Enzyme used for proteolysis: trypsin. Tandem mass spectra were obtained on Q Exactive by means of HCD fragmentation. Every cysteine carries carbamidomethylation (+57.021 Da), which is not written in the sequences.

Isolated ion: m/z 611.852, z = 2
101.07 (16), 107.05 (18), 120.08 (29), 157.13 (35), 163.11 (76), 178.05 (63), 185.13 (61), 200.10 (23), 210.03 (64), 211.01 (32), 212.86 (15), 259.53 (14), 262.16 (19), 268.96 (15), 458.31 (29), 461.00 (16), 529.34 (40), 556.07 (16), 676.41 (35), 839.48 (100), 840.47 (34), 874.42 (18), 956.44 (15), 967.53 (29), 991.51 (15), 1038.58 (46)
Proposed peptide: LAAQYFAGLLR (prob. 0.99)
Modifications: none | Calculated mass: 1221.6870 Da | Share of listed intensity explained: 51%
Peak assignments: 101.07 (imm. Q), 120.08 (imm. F), 157.13 (a2), 185.13 (b2), 200.10 (int AQ), 458.31 (y4), 529.34 (y5), 676.41 (y6), 839.48 (y7), 967.53 (y8), 1038.58 (y9)